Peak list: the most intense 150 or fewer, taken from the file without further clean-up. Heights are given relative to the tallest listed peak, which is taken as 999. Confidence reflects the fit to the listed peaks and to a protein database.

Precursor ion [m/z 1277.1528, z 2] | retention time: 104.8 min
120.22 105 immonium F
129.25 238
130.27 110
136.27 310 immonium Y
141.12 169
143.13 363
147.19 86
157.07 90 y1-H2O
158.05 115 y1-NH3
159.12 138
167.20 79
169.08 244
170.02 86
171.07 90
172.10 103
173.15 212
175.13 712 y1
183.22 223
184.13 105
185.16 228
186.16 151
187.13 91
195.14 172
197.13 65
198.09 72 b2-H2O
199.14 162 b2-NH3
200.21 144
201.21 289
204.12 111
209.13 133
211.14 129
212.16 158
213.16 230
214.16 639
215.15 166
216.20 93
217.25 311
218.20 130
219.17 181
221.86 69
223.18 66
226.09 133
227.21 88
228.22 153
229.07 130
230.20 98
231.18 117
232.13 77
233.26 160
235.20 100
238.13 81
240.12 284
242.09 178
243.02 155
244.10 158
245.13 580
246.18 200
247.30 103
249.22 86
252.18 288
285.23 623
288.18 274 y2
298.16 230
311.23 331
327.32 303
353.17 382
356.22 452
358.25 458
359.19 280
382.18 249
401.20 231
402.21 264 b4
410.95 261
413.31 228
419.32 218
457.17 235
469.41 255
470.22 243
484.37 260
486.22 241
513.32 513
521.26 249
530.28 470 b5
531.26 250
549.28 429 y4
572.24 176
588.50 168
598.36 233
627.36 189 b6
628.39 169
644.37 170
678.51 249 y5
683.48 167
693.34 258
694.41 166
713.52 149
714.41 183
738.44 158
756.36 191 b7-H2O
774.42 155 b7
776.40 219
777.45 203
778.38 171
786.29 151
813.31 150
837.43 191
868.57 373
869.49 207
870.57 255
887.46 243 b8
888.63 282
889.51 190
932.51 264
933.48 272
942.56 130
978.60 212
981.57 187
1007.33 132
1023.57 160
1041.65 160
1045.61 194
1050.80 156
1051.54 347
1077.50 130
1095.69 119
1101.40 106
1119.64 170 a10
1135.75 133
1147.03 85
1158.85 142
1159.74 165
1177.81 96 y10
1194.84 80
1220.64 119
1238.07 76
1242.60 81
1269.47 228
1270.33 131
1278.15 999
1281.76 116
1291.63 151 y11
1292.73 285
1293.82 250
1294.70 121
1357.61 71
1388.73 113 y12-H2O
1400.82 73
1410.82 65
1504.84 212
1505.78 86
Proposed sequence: KSEGQPFLYPDNSLSLVENFLR
P(correct): 99%
Modifications: none
Chemical formula: C116H177N29O36
Calculated mass: 2552.2911 Da
Error: -0.0 ppm
Share of listed intensity explained: 15%
Bond coverage: 11 of 21
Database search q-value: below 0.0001
Neutral mass: 2552.291 Da

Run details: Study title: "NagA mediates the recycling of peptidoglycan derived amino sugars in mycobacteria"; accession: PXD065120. The material is from Mycolicibacterium smegmatis. Sample details: material: whole cells; medium: Middlebrook 7H9; time: mid-exponential phase (OD600 0.8); genotype: wild type. The proteins underwent trypsin digestion. The data come from Orbitrap Fusion. Fragment tolerance: 0.5 m/z.